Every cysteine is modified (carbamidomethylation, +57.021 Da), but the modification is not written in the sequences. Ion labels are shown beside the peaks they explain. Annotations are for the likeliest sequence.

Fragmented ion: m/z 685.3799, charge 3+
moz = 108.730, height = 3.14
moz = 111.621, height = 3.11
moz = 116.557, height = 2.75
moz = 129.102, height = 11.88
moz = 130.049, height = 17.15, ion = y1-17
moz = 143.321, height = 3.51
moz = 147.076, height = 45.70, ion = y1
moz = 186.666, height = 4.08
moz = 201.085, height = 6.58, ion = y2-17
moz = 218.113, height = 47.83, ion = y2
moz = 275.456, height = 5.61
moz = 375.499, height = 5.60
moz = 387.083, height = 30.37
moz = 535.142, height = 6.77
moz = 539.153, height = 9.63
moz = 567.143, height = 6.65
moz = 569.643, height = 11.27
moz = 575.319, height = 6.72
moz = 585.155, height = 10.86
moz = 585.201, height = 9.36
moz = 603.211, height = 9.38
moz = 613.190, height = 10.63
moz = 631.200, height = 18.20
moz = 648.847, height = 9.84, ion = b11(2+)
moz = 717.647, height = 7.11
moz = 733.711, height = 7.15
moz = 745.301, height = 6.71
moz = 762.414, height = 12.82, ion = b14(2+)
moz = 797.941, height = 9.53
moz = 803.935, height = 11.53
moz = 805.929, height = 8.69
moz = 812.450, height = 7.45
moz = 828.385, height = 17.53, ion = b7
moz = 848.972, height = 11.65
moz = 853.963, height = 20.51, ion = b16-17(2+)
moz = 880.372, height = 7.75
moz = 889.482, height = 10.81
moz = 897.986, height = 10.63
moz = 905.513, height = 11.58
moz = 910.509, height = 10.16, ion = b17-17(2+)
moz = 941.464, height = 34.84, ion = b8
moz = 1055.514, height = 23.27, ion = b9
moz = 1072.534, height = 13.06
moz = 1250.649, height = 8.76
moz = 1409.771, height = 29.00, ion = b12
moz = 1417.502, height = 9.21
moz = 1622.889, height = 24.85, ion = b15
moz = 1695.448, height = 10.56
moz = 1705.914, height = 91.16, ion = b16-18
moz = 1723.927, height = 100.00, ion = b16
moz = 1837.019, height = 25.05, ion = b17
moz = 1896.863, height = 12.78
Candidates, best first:
* AIRNDEELNKLLGGVTIAQ [high, 99%]
PTMs: none
Elemental formula: C88H152N26O30
Calculated monoisotopic mass: 2053.1168 Da
Precursor error: +0.5 ppm
Backbone bonds with an ion: 10 of 18
Residues whose order the peaks leave open: A1-E7, K10-L11

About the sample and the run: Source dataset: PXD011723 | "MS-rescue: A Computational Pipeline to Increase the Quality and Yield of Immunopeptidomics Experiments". The sample was obtained from Homo sapiens. Conditions of this sample: strain: Jurkat; material: cells; health: T-cell acute lymphoblastic leukemia; treatment: lysis with sodium deoxycholate; dose: 0.25% (w/v); extract: HLA class I immunoprecipitation (W6/32); fraction: pooled odd fractions. A protease was not used on the sample before the peptides were measured. Instrument used: Orbitrap Fusion Lumos.